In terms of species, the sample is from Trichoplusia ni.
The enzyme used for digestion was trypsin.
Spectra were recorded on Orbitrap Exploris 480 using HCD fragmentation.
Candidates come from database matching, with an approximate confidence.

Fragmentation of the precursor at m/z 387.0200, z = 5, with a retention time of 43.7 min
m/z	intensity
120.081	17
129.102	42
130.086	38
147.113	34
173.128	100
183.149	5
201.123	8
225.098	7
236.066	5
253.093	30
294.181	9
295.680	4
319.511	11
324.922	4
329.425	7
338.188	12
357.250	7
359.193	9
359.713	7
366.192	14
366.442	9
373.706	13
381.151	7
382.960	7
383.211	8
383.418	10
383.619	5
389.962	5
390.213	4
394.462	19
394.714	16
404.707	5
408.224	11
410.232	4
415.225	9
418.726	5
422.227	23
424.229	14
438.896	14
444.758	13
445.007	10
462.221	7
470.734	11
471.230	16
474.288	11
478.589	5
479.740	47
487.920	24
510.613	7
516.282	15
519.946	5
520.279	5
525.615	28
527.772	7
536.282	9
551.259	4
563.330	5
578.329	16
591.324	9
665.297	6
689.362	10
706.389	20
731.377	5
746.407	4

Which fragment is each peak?
147.113  y1
357.250  y3
474.288  y8^2
338.188  b7^2
746.407  b8
373.706  b8^2
424.229  b9^2
438.896  b13^3
731.377  b14^2
487.920  b14^3
525.615  b15^3
129.102  y1-H2O
130.086  y1-NH3
415.225  b9-H2O^2
383.418  prec-H2O^5
383.619  prec-NH3^5
120.081  imm F

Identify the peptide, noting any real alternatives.
HGRPGIGATHSSRFIPLK
Posterior probability: 99%

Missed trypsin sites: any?
The peptide has 1, after R13.